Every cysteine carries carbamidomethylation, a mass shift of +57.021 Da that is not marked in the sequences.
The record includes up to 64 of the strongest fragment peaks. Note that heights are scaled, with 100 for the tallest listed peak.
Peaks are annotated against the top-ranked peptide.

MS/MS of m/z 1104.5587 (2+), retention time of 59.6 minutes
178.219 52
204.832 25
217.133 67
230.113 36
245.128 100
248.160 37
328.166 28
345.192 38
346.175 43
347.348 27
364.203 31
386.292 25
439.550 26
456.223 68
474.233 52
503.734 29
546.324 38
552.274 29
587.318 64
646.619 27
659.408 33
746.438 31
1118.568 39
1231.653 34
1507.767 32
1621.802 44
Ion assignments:
* 248.16 = y2 +TK
* 546.32 = y5 +NAI
* 659.41 = y6 +L
* 746.44 = y7 +S
* 1118.57 = y10 +EEN
* 1231.65 = y11 +I
* 1507.77 = y13 +FE
* 1621.80 = y14 +N
* 245.13 = b2 +(+26)-FA
* 346.18 = b3 +T
* 474.23 = b4 +Q
* 587.32 = b5 +L
* 328.17 = b3-H2O
* 456.22 = b4-H2O
* 217.13 = a2
* 230.11 = int TQ
Peptide call: (+26)-FATQLNFEIEENSLNAITK
P(correct): 0.90
Runners-up: none
Share of listed intensity explained: 71% | Bond coverage: 11 of 18 | Protein's organism: Flavobacterium johnsoniae | Order taken from the database: F1-A2, F7-E8, E10-N12, N15-I17, T18-K19

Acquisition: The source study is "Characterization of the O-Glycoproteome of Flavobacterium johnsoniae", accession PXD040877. Source organism: Flavobacterium johnsoniae UW101. Sample details: strain: UW101; extract: SDS-PAGE gel bands, trypsin digest. The digesting enzyme was trypsin. The mass spectrometer was Orbitrap Fusion Lumos.